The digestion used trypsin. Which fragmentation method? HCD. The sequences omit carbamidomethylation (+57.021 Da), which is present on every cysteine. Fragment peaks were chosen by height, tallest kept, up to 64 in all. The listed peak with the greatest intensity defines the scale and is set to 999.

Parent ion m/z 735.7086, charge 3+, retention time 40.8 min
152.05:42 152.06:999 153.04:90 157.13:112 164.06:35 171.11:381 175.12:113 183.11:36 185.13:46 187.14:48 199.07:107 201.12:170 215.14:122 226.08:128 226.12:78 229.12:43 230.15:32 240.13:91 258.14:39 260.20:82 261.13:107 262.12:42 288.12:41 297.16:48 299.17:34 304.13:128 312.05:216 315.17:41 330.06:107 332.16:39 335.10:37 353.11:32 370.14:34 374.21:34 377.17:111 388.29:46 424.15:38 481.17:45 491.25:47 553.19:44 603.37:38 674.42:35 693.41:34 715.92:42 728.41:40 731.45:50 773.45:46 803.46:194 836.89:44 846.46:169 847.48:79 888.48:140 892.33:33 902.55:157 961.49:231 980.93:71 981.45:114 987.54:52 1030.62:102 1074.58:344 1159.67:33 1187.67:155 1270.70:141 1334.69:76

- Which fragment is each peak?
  [(171.11, "b2"), (260.20, "y2"), (288.12, "int SEA"), (332.16, "int ALM(+15.99)"), (374.21, "int LM(+15.99)I"), (388.29, "y3"), (603.37, "y5"), (731.45, "y6"), (846.46, "y7"), (961.49, "y8"), (1074.58, "y9"), (1187.67, "y10"), (1270.70, "y11-CH4SO"), (1334.69, "y11")]

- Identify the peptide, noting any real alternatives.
  AVENGSEALM(+15.99)ILDDQTNKLK
Match probability: 0.99